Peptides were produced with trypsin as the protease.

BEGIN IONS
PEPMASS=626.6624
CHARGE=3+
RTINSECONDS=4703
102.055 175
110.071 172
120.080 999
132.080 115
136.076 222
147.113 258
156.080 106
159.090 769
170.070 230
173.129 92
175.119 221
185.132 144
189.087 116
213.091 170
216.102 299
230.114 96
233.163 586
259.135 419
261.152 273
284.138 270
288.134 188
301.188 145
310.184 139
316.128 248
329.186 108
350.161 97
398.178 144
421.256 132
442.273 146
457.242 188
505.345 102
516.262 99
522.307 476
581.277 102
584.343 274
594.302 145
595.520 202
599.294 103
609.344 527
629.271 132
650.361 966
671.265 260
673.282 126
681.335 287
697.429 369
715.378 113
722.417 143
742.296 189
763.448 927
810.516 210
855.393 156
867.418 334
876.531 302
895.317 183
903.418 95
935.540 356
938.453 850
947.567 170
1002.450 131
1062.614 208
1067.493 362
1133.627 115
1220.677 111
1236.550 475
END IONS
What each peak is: 175.119 = y1 +R, 421.256 = y3 +FV, 522.307 = y4 +T, 650.361 = y5 +Q, 763.448 = y6 +L, 876.531 = y7 +L, 947.567 = y8 +A, 1133.627 = y10 +AD, 1220.677 = y11 +S, 1002.450 = b10, 233.163 = a2, 120.080 = Imm-F
Top candidate: FLPDANSADALLQTFVR
Assignment confidence: 99%
Calculated monoisotopic mass: 1876.9683 Da
Bonds covered: 9 of 16
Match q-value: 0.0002
Precursor neutral mass: 1876.965 Da
Order not shown by the fragments: F1-N6, A8-D9, F15-V16